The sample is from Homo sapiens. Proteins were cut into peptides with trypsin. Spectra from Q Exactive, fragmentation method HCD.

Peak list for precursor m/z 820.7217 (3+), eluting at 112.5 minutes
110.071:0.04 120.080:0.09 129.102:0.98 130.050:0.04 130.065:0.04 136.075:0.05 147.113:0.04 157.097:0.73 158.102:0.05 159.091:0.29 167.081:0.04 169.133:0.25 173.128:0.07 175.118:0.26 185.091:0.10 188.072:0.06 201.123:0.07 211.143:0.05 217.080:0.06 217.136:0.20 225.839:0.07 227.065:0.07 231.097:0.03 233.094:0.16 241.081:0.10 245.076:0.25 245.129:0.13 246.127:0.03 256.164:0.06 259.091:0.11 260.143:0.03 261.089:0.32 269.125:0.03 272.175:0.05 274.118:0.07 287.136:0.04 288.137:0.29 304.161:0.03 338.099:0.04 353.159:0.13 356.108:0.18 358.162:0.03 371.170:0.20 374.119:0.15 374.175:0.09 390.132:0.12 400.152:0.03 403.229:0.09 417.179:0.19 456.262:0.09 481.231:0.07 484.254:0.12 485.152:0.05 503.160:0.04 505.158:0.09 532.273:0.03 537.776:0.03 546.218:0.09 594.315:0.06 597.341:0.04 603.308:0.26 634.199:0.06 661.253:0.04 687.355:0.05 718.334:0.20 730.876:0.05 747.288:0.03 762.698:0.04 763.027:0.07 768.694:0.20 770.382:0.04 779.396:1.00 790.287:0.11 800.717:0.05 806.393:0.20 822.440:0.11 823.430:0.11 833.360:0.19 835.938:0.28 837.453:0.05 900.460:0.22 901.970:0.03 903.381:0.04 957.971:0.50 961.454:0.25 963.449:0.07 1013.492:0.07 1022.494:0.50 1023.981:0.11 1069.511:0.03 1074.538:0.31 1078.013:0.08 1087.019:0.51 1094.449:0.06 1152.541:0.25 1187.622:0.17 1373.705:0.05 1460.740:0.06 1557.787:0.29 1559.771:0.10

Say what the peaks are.
175.118: y1, 304.161: y2, 403.229: y3, 532.273: y4, 603.308: y5, 718.334: y6, 833.360: y7, 961.454: y8, 481.231: y8(2+), 1074.538: y9, 537.776: y9(2+), 1187.622: y10, 594.315: y10(2+), 1373.705: y11, 687.355: y11(2+), 1460.740: y12, 730.876: y12(2+), 1557.787: y13, 779.396: y13(2+), 835.938: y14(2+), 900.460: y15(2+), 957.971: y16(2+), 1022.494: y17(2+), 1087.019: y18(2+), 1152.541: y19(2+), 768.694: y19(3+), 157.097: b1, 288.137: b2, 417.179: b3, 546.218: b4, 661.253: b5, 790.287: b6, 903.381: b7, 287.136: y2-NH3, 1013.492: y17-H2O(2+), 1078.013: y18-H2O(2+), 129.102: a1, 260.143: a2, 167.081: PS-H2O internal, 185.091: PS internal, 211.143: LP internal, 217.080: ED-CO internal, 227.065: ED-H2O internal, 231.097: EE-CO internal, 233.094: ME-CO internal, 241.081: EE-H2O internal, 245.076: ED internal, 259.091: EE internal, 261.089: ME internal, 274.118: SW internal, 353.159: PSW-H2O internal, 356.108: EED-H2O internal, 358.162: DEL internal, 371.170: PSW internal, 374.119: EED internal, 390.132: MEE internal, 484.254: LPSW internal, 503.160: EEDE internal, 505.158: MEED internal, 597.341: PSWII internal, 159.091: immonium W

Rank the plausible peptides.
(carb)-LMEEDELPSWIIKDDAEVER
Posterior probability: 85%